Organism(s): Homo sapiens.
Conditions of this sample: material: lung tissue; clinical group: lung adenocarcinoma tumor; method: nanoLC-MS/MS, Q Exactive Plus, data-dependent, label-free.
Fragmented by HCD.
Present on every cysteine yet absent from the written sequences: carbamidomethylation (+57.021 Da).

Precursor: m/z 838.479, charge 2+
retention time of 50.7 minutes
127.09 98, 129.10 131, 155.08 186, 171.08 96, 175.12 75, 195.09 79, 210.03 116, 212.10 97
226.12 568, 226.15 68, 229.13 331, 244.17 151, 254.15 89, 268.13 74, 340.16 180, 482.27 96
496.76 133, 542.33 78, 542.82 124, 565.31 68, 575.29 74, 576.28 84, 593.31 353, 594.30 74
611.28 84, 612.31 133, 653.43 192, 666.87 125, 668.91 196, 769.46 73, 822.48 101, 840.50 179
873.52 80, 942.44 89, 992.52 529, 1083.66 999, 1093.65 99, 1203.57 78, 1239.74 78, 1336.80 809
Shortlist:
1) GGPQPGVPLGYPIKAPK: 90%
Matched intensity: 63% | Source protein: Elastin (ELN, P15502) | Order not fixed by the main ion series: G1-P3, G6-V7, P8-L9, G10-Y11, P12-A15, P16-K17
Labelled peaks: 127.09 is internal GP-CO, 129.10 is y_1-H2O, 155.08 is internal GP, 212.10 is b_3, 226.12 is internal PQ, 226.15 is y_2-H2O, 244.17 is y_2, 254.15 is internal PGV, 340.16 is b_4, 542.33 is y_10++, 565.31 is a_7, 575.29 is b_7-H2O, 576.28 is b_7-NH3, 593.31 is b_7, 653.43 is y_6, 668.91 is y_13++, 873.52 is y_8, 1083.66 is y_10, 1239.74 is y_12, 1336.80 is y_13